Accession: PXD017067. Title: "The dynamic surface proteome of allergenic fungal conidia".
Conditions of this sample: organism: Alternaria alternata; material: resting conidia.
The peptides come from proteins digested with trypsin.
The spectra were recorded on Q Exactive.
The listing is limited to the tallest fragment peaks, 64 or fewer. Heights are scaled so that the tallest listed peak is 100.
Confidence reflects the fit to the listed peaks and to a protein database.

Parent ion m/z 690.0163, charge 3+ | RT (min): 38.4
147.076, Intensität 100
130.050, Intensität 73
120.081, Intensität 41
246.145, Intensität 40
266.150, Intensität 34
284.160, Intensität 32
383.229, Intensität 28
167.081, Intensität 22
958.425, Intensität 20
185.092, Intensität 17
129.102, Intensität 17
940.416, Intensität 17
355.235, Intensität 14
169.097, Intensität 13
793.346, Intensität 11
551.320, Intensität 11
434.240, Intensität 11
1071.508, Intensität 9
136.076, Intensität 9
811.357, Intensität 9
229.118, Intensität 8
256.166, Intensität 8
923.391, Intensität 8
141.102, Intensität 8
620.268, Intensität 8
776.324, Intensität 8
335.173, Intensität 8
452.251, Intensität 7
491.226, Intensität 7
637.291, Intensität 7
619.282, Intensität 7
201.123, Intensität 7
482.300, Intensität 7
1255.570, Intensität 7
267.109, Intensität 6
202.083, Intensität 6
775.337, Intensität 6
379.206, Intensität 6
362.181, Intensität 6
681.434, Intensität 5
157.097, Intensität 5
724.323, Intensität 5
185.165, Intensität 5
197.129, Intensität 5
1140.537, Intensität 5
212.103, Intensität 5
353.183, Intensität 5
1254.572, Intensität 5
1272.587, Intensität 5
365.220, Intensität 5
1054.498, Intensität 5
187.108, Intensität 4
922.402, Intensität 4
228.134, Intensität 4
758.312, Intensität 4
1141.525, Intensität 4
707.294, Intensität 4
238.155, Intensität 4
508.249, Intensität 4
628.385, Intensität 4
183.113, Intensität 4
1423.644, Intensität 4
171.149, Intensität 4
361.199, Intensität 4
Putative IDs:
1) QLHEESSFISNPAPSVVVQ (very high)
Calculated monoisotopic mass: 2067.0273 Da | Precursor mass error: -0.1 ppm | Explained intensity: 83% | Bond coverage: 10 of 18 | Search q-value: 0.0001 | Peptide ends: one end was not made by the enzyme
Identified fragments:
ion	m/z
F immonium	120.08
y1-NH3	130.05
int. PA-CO	141.10
y1	147.08
int. PS-CO	157.10
int. PS-H2O	167.08
int. PA	169.10
int. IS-H2O	183.11
int. PS	185.09
int. SV	187.11
int. IS	201.12
int. SN	202.08
int. NP	212.10
y2-H2O	228.13
y2-NH3	229.12
y2	246.15
int. PAP	266.15
int. HE	267.11
int. PSV	284.16
int. PAPS	353.18
b3-H2O	361.20
b3-NH3	362.18
b3	379.21
int. PSVV	383.23
int. PAPSV	452.25
int. PSVVV	482.30
b4-NH3	491.23
b4	508.25
int. PAPSVV	551.32
b5-H2O	619.28
b5-NH3	620.27
b5	637.29
b6-NH3	707.29
b6	724.32
b7-H2O	793.35
b7	811.36
b8-H2O	940.42
b8	958.43
b9-NH3	1054.50
b9	1071.51
b10-H2O	1140.54
b10-NH3	1141.53
b11-H2O	1254.57
b11-NH3	1255.57
b11	1272.59
b13-NH3	1423.64